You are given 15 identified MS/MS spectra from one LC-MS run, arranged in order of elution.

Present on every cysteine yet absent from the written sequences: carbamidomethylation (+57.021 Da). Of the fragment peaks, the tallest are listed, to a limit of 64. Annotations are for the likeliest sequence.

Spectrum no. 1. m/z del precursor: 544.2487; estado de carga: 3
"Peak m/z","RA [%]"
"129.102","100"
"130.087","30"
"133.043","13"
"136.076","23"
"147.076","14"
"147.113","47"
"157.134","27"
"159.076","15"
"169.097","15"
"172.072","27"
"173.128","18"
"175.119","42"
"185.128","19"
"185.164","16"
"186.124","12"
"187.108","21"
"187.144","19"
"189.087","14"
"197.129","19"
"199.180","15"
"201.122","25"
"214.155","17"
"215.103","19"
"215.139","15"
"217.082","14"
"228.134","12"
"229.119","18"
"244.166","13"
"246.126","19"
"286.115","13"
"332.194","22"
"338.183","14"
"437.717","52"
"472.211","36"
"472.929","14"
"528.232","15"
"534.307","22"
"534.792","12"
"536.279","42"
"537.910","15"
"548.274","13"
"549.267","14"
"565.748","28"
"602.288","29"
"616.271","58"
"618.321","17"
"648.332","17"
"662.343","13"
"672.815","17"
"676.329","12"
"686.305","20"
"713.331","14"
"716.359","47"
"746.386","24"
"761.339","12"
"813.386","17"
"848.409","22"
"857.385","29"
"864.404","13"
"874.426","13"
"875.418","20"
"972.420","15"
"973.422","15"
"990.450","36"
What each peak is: 147.113 = y1 +K; 332.194 = y4 +GGA; 676.329 = y7 +QTD; 813.386 = y8 +H; 565.748 = y11++ +GEM; 616.271 = y12++ +T; 672.815 = y13++ +I; 172.072 = b2 +NG; 286.115 = b3 +N; 686.305 = b7; 129.102 = y1-H2O; 130.087 = y1-NH3; 201.122 = y2-NH3; 528.232 = y10-H2O++; 537.910 = prec-H2O+++
Likeliest peptide: NGNITGEMHQTDGGAK selected as M+1 [very strong]

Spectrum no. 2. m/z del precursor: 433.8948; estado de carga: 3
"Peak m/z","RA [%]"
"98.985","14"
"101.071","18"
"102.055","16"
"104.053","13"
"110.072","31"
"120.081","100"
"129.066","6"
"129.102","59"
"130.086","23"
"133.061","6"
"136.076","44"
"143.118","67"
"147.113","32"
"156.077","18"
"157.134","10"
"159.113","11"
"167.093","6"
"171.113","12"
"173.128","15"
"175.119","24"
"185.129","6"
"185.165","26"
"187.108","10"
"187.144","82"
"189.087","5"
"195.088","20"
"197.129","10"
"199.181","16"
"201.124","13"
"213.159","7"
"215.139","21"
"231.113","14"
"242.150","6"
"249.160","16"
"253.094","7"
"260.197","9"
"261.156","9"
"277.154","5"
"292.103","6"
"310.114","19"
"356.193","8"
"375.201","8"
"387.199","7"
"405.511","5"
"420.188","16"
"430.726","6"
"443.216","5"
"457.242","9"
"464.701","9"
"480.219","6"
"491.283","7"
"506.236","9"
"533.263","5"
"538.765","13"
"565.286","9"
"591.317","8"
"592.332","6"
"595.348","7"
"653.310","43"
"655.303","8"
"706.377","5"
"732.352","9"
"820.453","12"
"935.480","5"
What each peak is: 147.113 = y1 +K; 260.197 = y2 +L; 595.348 = y5 +TSF; 820.453 = y7 +PQ; 935.480 = y8 +D; 565.286 = y10++ +GH; 171.113 = b2 +AV; 480.219 = b5 +GHD; 129.102 = y1-H2O; 130.086 = y1-NH3; 706.377 = y6-NH3; 143.118 = a2; 310.114 = int GHD; 101.071 = imm. Q; 110.072 = imm. H; 120.081 = imm. F
Likeliest peptide: AVGHDPQTSFLK [strong]

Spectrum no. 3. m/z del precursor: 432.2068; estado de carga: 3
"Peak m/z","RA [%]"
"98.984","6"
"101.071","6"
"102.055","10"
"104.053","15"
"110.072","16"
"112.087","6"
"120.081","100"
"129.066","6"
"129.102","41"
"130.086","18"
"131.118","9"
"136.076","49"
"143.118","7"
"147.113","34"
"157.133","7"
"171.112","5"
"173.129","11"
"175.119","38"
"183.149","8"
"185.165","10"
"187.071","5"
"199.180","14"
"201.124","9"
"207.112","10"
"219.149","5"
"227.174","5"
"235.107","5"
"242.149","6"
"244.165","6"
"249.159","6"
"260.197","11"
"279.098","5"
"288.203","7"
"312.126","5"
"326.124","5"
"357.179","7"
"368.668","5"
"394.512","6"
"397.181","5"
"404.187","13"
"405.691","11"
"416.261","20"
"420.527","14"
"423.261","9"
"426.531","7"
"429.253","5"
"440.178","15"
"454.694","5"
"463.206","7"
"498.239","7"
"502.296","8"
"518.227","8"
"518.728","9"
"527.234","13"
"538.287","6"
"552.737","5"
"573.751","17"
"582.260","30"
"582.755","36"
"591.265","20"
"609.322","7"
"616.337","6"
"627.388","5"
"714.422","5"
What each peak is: 175.119 = y1 +R; 288.203 = y2 +I; 416.261 = y3 +Q; 463.206 = y7++; 527.234 = y8++ +Q; 591.265 = y9++ +Q; 394.512 = y9+++; 242.149 = b2 +IQ; 454.694 = y7-NH3++; 518.227 = y8-H2O++; 582.260 = y9-H2O++; 582.755 = y9-NH3++; 426.531 = prec-NH3+++; 357.179 = int QLD; 101.071 = imm. Q; 112.087 = imm. R-NH3; 518.728 = y8-H2O++ M+1
Likeliest peptide: IQQDQLDQIR + a calcium ion in place of two protons (+37.947 Da) (site open) [strong]

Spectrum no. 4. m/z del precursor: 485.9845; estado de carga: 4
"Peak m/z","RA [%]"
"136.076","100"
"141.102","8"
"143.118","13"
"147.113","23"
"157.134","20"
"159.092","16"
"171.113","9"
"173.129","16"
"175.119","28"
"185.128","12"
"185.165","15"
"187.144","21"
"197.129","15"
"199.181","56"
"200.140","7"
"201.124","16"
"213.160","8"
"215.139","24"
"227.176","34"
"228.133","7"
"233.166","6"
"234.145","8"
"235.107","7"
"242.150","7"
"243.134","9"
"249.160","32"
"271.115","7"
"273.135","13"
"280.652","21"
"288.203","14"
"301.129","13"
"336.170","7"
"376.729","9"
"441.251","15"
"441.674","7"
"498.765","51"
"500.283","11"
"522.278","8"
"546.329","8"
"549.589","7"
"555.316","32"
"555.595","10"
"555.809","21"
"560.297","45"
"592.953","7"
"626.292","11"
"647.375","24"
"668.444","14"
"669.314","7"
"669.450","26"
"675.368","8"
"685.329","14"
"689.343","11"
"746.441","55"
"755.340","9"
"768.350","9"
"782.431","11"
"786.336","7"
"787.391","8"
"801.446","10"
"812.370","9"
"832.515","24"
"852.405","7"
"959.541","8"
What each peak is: 175.119 = y1 +R; 560.297 = y4 +PCK; 280.652 = y4++; 689.343 = y5 +E; 852.405 = y6 +Y; 768.350 = y11++; 592.953 = y13+++ +LQ; 626.292 = b9++; 336.170 = y5-H2O++; 249.160 = a2; 136.076 = imm. Y; 159.092 = imm. W
Likeliest peptide: YLQDRPEWYEPCKR selected as M+1 [strong]

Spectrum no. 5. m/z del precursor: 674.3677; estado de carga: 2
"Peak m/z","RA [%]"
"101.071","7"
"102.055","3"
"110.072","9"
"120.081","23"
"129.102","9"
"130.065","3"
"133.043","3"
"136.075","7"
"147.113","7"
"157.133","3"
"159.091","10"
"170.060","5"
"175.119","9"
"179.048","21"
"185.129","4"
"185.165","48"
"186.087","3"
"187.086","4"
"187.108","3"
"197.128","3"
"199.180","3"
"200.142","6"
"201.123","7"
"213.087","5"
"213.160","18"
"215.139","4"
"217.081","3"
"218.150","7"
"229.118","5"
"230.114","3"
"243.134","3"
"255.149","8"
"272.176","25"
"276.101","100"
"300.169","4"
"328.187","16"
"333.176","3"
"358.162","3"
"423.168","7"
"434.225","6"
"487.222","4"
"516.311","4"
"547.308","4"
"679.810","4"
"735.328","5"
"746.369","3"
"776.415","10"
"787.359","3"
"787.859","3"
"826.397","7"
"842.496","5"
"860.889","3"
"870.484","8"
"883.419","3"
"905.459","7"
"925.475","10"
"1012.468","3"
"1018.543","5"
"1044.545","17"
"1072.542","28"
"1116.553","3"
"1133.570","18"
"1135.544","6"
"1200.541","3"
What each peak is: 147.113 = y1 +K; 218.150 = y2 +A; 333.176 = y3 +D; 434.225 = y4 +T; 547.308 = y5 +L; 776.415 = y7 +TQ; 905.459 = y8 +E; 1018.543 = y9 +L; 1133.570 = y10 +D; 213.160 = b2 +IV; 328.187 = b3 +D; 129.102 = y1-H2O; 201.123 = y2-NH3; 185.165 = a2; 358.162 = int DLE; 101.071 = imm. Q; 102.055 = imm. E
Likeliest peptide: IVDLETQLTDAK selected as M+2 [very strong]

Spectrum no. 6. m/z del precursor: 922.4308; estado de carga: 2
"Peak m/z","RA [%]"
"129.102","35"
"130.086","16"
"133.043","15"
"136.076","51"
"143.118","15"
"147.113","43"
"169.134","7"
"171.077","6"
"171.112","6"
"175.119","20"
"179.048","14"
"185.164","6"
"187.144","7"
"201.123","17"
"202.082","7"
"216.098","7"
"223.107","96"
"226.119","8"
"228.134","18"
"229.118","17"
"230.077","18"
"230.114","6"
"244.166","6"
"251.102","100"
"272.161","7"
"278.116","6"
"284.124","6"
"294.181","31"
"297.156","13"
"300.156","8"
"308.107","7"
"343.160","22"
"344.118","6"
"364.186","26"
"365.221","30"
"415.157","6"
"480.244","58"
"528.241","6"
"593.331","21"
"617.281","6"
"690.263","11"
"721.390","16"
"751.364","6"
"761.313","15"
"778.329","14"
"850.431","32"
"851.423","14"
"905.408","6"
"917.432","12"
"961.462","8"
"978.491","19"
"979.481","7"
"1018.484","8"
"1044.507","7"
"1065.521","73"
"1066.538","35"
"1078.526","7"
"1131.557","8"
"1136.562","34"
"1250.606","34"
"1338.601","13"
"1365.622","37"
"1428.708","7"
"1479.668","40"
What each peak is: 147.113 = y1 +K; 294.181 = y2 +F; 365.221 = y3 +A; 480.244 = y4 +D; 593.331 = y5 +I; 721.390 = y6 +Q; 850.431 = y7 +E; 978.491 = y8 +Q; 1065.521 = y9 +S; 1136.562 = y10 +A; 1250.606 = y11 +N; 1365.622 = y12 +D; 1479.668 = y13 +N; 251.102 = b2 +SY; 364.186 = b3 +L; 778.329 = b7; 129.102 = y1-H2O; 130.086 = y1-NH3; 961.462 = y8-NH3; 617.281 = y11-NH3++; 690.263 = b6-NH3; 761.313 = b7-NH3; 223.107 = a2; 201.123 = int ID-CO; 202.082 = int ND-CO; 216.098 = int SQ; 228.134 = int LN; 229.118 = int ID; 230.077 = int ND; 300.156 = int IDA; 343.160 = int LND; 344.118 = int NDN; 415.157 = int NDNA; 136.076 = imm. Y
Likeliest peptide: SYLNDNASQEQIDAFK selected as M+1 [very strong]

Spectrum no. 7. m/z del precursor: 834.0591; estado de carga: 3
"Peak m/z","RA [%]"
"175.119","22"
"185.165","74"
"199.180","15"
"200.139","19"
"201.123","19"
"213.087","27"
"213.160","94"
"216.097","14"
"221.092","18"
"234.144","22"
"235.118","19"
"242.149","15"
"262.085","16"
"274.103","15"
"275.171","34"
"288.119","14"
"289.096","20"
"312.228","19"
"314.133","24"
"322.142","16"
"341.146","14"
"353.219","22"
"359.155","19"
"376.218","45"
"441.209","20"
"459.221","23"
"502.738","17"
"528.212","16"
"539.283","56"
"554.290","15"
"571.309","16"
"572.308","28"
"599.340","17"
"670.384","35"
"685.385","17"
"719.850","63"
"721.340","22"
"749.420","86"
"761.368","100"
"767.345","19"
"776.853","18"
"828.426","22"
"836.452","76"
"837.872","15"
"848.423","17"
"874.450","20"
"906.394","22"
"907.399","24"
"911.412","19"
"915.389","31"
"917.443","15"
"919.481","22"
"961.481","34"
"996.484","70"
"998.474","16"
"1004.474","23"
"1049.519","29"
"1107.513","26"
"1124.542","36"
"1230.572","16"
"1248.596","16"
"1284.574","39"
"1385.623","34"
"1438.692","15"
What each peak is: 275.171 = y3 +GAK; 376.218 = y4 +T; 539.283 = y5 +Y; 749.420 = y7 +PI; 836.452 = y8 +S; 996.484 = y9 +C; 1124.542 = y10 +Q; 1284.574 = y11 +C; 1385.623 = y12 +T; 915.389 = y16++; 213.160 = b2 +IV; 312.228 = b3 +V; 599.340 = b6 +SAE; 670.384 = b7 +A; 200.139 = y2-H2O; 201.123 = y2-NH3; 1107.513 = y10-NH3; 906.394 = y16-H2O++; 185.165 = a2; 213.087 = int PD; 262.085 = int TC; 288.119 = int SAE; 289.096 = int CQ; 314.133 = int PDT; 322.142 = int YTG; 359.155 = int SAEA
Likeliest peptide: IVVSAEAPDTMTCQCSPIYTGAK selected as M+1 [very strong]

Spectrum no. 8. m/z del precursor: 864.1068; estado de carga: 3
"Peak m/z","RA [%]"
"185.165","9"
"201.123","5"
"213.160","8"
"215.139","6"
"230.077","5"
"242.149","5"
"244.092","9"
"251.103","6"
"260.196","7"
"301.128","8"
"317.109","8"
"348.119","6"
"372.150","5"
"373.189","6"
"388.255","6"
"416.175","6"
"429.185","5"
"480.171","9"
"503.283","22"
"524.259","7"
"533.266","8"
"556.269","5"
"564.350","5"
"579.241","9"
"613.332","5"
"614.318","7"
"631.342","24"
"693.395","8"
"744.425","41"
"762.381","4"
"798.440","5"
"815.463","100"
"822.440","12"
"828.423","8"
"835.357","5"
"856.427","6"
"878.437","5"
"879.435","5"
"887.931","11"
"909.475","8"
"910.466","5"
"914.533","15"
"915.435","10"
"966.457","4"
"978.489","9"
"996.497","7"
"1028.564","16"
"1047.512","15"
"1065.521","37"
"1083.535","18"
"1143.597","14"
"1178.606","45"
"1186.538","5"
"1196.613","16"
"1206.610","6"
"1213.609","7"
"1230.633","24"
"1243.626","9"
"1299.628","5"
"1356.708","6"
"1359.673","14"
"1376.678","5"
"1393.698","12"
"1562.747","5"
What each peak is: 260.196 = y2 +IK; 388.255 = y3 +Q; 503.283 = y4 +D; 631.342 = y5 +Q; 744.425 = y6 +L; 815.463 = y7 +A; 914.533 = y8 +V; 1028.564 = y9 +N; 1143.597 = y10 +D; 1230.633 = y11 +S; 1393.698 = y12 +Y; 213.160 = b2 +LV; 564.350 = b5 +TLH; 693.395 = b6 +E; 822.440 = b7 +E; 909.475 = b8 +S; 996.497 = b9 +S; 1083.535 = b10 +S; 1196.613 = b11 +I; 1359.673 = b12 +Y; 887.931 = b16++; 613.332 = y5-H2O; 614.318 = y5-NH3; 798.440 = y7-NH3; 1213.609 = y11-NH3; 1376.678 = y12-NH3; 978.489 = b9-H2O; 1065.521 = b10-H2O; 533.266 = b10-H2O++; 1178.606 = b11-H2O; 185.165 = a2; 201.123 = int VT; 215.139 = int TL; 230.077 = int DN; 242.149 = int LQ; 244.092 = int QD; 251.103 = int YS; 317.109 = int SDN; 372.150 = int QDQ; 416.175 = int SDNV; 480.171 = int YSDN
Likeliest peptide: LVTLHEESSSIYSDNVALQDQIK selected as M+1 [very strong]

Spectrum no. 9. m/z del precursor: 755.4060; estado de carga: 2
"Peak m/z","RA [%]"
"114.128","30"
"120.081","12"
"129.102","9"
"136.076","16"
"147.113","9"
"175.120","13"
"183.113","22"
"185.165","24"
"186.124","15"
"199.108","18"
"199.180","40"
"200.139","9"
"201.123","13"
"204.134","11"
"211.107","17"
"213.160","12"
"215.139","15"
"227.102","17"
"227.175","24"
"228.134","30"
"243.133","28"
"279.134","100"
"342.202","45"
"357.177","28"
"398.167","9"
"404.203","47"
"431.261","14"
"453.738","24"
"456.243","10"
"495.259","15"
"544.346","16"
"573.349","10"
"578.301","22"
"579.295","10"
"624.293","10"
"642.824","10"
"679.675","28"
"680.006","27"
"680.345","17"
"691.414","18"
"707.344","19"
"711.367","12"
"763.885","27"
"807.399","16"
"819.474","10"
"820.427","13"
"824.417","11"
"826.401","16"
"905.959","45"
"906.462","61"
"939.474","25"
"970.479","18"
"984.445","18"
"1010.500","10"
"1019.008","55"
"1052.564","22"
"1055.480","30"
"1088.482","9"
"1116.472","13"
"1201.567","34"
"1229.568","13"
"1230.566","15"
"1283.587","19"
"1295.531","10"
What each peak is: 147.113 = y1 +K; 711.367 = y6; 826.401 = y7 +D; 939.474 = y8 +L; 1052.564 = y9 +L; 243.133 = b2 +LE; 357.177 = b3 +N; 456.243 = b4 +V; 129.102 = y1-H2O; 215.139 = a2; 136.076 = imm. Y
Likeliest peptide: LENVLLDSSYNIK selected as M+2 [strong]

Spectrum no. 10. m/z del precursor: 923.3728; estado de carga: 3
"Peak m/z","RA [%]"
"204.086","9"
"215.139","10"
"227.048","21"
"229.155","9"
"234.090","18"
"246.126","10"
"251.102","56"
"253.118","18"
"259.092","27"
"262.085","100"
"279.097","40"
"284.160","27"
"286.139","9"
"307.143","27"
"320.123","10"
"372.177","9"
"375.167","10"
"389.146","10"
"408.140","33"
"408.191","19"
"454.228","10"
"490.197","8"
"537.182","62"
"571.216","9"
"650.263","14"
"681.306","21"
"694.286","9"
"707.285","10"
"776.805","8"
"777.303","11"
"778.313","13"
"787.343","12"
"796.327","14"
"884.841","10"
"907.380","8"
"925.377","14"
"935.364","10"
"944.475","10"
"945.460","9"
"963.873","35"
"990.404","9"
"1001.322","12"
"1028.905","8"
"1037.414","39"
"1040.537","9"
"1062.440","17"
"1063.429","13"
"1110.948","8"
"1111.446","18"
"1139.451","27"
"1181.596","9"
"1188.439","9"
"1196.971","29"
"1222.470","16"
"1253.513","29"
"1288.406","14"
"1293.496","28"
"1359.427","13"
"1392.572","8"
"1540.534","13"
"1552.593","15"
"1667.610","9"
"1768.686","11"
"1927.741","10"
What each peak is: 307.143 = y2 +CK; 408.191 = y3 +T; 681.306 = y5 +CL; 796.327 = y6 +D; 925.377 = y7 +E; 1062.440 = y8 +H; 1222.470 = y9 +C; 1293.496 = y10 +A; 1392.572 = y11 +V; 1552.593 = y12 +C; 776.805 = y12++; 1667.610 = y13 +D; 1768.686 = y14 +T; 884.841 = y14++; 935.364 = y15++ +T; 963.873 = y16++ +G; 1037.414 = y17++ +F; 1110.948 = y18++ +F; 1139.451 = y19++ +G; 1196.971 = y20++ +D; 1253.513 = y21++ +L; 262.085 = b2 +TC; 375.167 = b3 +L; 490.197 = b4 +D; 694.286 = b6 +GF; 778.313 = y6-H2O; 1028.905 = y17-NH3++; 234.090 = a2; 215.139 = int LT; 286.139 = int LDG; 320.123 = int DGF; 389.146 = int CLD; 777.303 = y12++ M+1; 1111.446 = y18++ M+1
Likeliest peptide: TCLDGFFGTTDCVACHEDCLTCK selected as M+1 [very strong]

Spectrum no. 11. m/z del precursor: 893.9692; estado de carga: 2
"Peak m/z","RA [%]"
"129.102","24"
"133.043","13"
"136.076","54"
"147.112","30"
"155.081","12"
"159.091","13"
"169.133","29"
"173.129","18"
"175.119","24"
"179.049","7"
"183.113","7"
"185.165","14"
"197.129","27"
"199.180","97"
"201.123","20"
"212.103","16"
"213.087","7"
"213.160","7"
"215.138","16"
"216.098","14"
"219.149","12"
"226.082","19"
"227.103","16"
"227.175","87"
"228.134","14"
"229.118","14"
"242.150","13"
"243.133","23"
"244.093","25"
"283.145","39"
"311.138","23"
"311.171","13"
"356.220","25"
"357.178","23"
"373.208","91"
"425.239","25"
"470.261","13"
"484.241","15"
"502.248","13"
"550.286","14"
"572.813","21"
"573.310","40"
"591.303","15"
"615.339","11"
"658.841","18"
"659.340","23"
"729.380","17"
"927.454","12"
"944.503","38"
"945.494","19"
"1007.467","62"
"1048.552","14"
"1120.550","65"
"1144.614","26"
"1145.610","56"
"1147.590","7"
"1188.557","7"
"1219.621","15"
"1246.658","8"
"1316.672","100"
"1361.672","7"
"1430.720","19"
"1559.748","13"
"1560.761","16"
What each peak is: 147.112 = y1 +K; 373.208 = y3 +PE; 502.248 = y4 +E; 615.339 = y5 +L; 729.380 = y6 +N; 1007.467 = y8 +DY; 1120.550 = y9 +I; 1219.621 = y10 +V; 1316.672 = y11 +P; 658.841 = y11++; 1430.720 = y12 +N; 1559.748 = y13 +E; 227.175 = b2 +LL; 356.220 = b3 +E; 470.261 = b4 +N; 129.102 = y1-H2O; 484.241 = y4-H2O; 550.286 = b5-NH3; 199.180 = a2; 169.133 = int PV-CO; 185.165 = int VI-CO; 197.129 = int PV; 201.123 = int ID-CO; 212.103 = int NP; 213.160 = int VI; 215.138 = int LE-CO; 216.098 = int EN-CO; 226.082 = int EN-H2O; 227.103 = int EP; 228.134 = int NL; 229.118 = int ID; 243.133 = int LE; 244.093 = int EN; 311.171 = int NPV; 357.178 = int LEN; 425.239 = int PVID; 136.076 = imm. Y; 659.340 = y11++ M+1; 1560.761 = y13 M+1
Likeliest peptide: LLENPVIDYNLEPEK selected as M+1 [very strong]

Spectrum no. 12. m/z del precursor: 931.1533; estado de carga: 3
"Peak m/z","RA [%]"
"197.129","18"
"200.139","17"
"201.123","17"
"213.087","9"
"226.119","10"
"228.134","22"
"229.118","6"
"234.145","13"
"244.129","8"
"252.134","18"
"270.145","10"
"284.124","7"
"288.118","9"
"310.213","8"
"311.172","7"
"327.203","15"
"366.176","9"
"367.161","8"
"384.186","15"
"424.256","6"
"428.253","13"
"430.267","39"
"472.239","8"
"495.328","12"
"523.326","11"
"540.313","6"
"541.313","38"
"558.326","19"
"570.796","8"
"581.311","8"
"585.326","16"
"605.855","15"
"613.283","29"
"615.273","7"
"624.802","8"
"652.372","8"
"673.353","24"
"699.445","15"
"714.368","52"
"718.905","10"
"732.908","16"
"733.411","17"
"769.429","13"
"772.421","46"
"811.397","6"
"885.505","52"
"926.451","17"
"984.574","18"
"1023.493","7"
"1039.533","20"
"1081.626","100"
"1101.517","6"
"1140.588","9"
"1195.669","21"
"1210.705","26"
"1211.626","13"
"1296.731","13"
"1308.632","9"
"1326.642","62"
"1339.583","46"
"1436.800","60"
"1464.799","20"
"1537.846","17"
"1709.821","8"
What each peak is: 234.145 = y2 +SK; 430.267 = y4 +PV; 558.326 = y5 +Q; 673.353 = y6 +D; 772.421 = y7 +V; 885.505 = y8 +I; 984.574 = y9 +V; 1081.626 = y10 +P; 541.313 = y10++; 1195.669 = y11 +N; 1464.799 = y14 +PAT; 732.908 = y14++; 229.118 = b2 +DL; 472.239 = b4 +DK; 585.326 = b5 +I; 714.368 = b6 +E; 926.451 = b8 +PD; 1039.533 = b9 +L; 1140.588 = b10 +T; 570.796 = b10++; 1211.626 = b11 +A; 1326.642 = b12 +D; 1709.821 = b16; 540.313 = y5-H2O; 1308.632 = b12-H2O; 201.123 = a2; 197.129 = int PV; 213.087 = int PD; 226.119 = int QP; 244.129 = int DK; 252.134 = int PAT-H2O; 270.145 = int PAT; 284.124 = int ADP; 288.118 = int TAD; 310.213 = int PVI; 311.172 = int NPV; 384.186 = int PATN; 424.256 = int NPVI; 613.283 = int PDLTAD; 652.372 = int PVIVDQ; 733.411 = y14++ M+1
Likeliest peptide: DLDKIEPDLTADPATNPVIVDQPVSK selected as M+1 [strong]

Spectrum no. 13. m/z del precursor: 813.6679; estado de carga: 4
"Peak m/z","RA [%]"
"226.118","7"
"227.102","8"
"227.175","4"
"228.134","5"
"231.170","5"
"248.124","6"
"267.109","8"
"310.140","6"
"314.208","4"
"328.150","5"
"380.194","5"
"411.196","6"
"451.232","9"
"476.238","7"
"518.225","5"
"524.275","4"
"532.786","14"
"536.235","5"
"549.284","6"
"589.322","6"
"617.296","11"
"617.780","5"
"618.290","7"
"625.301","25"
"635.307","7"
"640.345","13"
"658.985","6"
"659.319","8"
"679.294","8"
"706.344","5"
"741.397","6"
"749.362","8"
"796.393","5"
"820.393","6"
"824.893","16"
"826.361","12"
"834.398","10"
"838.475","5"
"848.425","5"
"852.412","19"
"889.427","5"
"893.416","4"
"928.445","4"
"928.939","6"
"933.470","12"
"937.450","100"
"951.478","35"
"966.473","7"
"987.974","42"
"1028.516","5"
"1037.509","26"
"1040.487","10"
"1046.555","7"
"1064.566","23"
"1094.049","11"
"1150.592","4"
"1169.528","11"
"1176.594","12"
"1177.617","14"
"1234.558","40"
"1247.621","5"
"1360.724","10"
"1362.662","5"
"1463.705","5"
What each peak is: 549.284 = y4; 749.362 = y6 +AE; 848.425 = y7 +V; 1234.558 = y10 +PCE; 617.780 = y10++; 1362.662 = y11 +K; 1463.705 = y12 +T; 824.893 = y14++ +GQ; 937.450 = y16++ +PQ; 625.301 = y16+++; 987.974 = y17++ +T; 658.985 = y17+++; 1037.509 = y18++ +V; 1094.049 = y19++ +L; 1150.592 = y20++ +I; 227.102 = b2 +EP; 852.412 = b9; 951.478 = b10 +V; 1064.566 = b11 +I; 928.445 = y16-H2O++; 928.939 = y16-NH3++; 536.235 = b5-H2O; 635.307 = b6-H2O; 706.344 = b7-H2O; 834.398 = b9-H2O; 933.470 = b10-H2O; 1046.555 = b11-H2O; 226.118 = int PQ; 227.175 = int IL; 228.134 = int VAG; 310.140 = int PET-H2O; 314.208 = int LVT; 328.150 = int PET; 411.196 = int PQGQ; 524.275 = int PPETV; 640.345 = int PQGQTK; 659.319 = y17+++ M+1
Likeliest peptide: EPPETVAGAVILVTPQGQTKPCEVAELCTR selected as M+1 [very strong]

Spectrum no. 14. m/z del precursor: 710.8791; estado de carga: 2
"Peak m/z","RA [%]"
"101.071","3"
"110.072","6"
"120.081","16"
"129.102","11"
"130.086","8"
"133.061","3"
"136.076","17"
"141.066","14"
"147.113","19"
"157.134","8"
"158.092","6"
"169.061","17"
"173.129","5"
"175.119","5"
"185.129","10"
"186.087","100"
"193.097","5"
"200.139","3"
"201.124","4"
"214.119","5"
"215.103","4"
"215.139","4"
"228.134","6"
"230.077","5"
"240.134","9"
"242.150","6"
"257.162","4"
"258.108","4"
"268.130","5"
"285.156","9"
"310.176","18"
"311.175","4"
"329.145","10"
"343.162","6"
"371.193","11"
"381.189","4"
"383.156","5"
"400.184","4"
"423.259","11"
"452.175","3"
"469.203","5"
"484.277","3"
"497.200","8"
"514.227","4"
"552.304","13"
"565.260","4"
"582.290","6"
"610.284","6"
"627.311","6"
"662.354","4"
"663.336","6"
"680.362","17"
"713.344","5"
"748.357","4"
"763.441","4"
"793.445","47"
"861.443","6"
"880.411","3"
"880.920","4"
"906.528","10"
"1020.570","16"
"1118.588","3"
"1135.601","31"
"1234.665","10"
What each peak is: 147.113 = y1 +K; 310.176 = y2 +Y; 423.259 = y3 +L; 552.304 = y4 +E; 680.362 = y5 +Q; 793.445 = y6 +L; 906.528 = y7 +I; 1020.570 = y8 +N; 1135.601 = y9 +D; 1234.665 = y10 +V; 186.087 = b2 +AN; 285.156 = b3 +V; 400.184 = b4 +D; 514.227 = b5 +N; 627.311 = b6 +I; 129.102 = y1-H2O; 130.086 = y1-NH3; 662.354 = y5-H2O; 663.336 = y5-NH3; 169.061 = b2-NH3; 268.130 = b3-NH3; 383.156 = b4-NH3; 497.200 = b5-NH3; 610.284 = b6-NH3; 158.092 = a2; 257.162 = a3; 200.139 = int NI-CO; 214.119 = int NV; 215.103 = int VD; 228.134 = int NI; 230.077 = int DN; 242.150 = int LQ; 258.108 = int QE; 329.145 = int NVD; 343.162 = int DNI; 371.193 = int LQE; 484.277 = int ILQE; 101.071 = imm. Q; 136.076 = imm. Y
Likeliest peptide: ANVDNILQELYK selected as M+1 [very strong]

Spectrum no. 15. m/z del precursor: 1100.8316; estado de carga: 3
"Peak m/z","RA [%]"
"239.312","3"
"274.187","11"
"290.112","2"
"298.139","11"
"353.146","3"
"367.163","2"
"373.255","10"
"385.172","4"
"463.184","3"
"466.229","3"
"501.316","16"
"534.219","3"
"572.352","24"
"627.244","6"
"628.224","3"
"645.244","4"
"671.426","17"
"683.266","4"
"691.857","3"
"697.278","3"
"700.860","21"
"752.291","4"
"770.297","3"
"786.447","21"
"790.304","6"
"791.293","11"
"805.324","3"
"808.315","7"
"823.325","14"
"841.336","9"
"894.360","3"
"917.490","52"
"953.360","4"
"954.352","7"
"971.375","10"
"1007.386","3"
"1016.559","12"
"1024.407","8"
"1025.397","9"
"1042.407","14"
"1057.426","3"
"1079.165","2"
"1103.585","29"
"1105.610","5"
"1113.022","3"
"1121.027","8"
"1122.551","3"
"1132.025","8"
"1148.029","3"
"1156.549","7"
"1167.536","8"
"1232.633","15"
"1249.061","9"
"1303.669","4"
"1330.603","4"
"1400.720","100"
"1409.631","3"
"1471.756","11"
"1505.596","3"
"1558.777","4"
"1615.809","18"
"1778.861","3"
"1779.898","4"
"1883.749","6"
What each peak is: 274.187 = y2 +VR; 373.255 = y3 +V; 501.316 = y4 +Q; 572.352 = y5 +A; 671.426 = y6 +V; 786.447 = y7 +D; 917.490 = y8 +M; 1016.559 = y9 +V; 1103.585 = y10 +S; 1232.633 = y11 +E; 1303.669 = y12 +A; 1400.720 = y13 +P; 700.860 = y13++; 1471.756 = y14 +A; 1558.777 = y15 +S; 1615.809 = y16 +G; 1778.861 = y17 +Y; 645.244 = b7; 808.315 = b8 +Y; 971.375 = b9 +Y; 1042.407 = b10 +A; 691.857 = y13-H2O++; 627.244 = b7-H2O; 628.224 = b7-NH3; 790.304 = b8-H2O; 791.293 = b8-NH3; 953.360 = b9-H2O; 954.352 = b9-NH3; 1024.407 = b10-H2O; 1025.397 = b10-NH3; 298.139 = int PAE; 385.172 = int PAES; 463.184 = int YAP[Oxidation]D
Likeliest peptide: GANDESAYYAP[Oxidation]DSYYGSAPAESVMDVAQVVR selected as M+2 [strong]

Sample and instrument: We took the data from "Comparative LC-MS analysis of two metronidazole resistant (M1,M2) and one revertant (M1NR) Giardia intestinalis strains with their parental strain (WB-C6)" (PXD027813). Source species: Giardia lamblia ATCC 50803. Sample conditions: material: trophozoite cells; medium: TYI-S-33; strain: WB-C6; genotype: parental, metronidazole sensitive. The proteins underwent trypsin digestion. MS instrument: Q Exactive Plus | fragmentation: HCD.